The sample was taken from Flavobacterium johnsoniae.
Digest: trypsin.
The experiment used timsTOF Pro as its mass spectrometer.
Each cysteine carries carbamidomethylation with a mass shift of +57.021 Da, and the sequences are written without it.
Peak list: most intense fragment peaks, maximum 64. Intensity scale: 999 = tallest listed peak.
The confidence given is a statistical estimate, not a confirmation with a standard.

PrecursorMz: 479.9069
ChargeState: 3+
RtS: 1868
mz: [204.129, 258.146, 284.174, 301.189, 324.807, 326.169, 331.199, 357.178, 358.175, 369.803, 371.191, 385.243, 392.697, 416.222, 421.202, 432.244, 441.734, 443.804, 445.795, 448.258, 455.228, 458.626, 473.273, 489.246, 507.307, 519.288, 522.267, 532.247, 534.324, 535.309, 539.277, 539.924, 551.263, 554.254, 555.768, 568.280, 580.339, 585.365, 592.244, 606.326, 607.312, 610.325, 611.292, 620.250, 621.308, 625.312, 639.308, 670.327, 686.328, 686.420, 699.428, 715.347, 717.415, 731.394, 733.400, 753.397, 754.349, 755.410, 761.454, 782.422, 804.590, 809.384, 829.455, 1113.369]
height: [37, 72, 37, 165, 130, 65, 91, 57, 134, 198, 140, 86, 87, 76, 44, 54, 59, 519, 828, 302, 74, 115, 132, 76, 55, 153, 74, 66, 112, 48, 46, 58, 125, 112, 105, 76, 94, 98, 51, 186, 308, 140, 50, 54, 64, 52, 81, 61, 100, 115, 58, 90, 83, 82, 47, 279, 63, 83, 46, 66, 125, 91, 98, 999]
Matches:
- YKETYFSAFPGK: 90%
Molecular formula: C70H96N14O19
Precursor error: +0.9 ppm
Share of listed intensity explained: 13%
Backbone bonds with an ion: 5 of 11
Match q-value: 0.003
Measured neutral mass: 1436.699 Da
Order not shown by the fragments: Y1-Y5, P10-K12
Marked peaks: [(448.258, "y4"), (753.397, "y7"), (606.326, "y6"), (301.189, "y3"), (519.288, "y5")]